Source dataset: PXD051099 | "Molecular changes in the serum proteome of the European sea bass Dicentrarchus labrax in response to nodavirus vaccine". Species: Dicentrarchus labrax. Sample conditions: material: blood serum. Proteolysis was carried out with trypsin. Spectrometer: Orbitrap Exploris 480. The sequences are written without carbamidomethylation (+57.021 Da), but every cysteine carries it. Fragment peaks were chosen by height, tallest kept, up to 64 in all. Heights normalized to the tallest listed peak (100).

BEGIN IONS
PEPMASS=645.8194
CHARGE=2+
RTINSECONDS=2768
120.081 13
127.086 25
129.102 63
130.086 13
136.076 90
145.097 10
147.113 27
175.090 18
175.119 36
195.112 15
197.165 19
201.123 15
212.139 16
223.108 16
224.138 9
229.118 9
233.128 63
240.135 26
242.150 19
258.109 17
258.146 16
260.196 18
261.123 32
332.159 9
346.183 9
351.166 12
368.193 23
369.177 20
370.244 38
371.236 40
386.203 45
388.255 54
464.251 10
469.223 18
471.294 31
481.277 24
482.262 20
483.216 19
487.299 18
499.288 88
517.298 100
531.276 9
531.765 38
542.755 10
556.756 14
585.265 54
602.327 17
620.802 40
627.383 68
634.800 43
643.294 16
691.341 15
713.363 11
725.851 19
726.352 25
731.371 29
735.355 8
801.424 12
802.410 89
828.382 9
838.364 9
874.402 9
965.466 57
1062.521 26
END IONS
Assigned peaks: 175.119 is y1 | 487.299 is y4 | 602.327 is y5 | 731.371 is y6 | 802.410 is y7 | 965.466 is y8 | 1062.521 is y9 | 531.765 is y9^2 | 229.118 is b2 | 713.363 is y6-H2O | 201.123 is a2 | 332.159 is PYA internal | 136.076 is immonium Y
Peptide matches: {"LDPYAQ(deam)DLQAR": 0.99}
Formula: C56H87N15O20; Monoisotopic mass: 1289.6252 Da; Error: -0.7 ppm; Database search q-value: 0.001; Protein: Apolipoprotein A-IV (A0A8C4DD04); Protein positions: 264-274; Taxon: Dicentrarchus labrax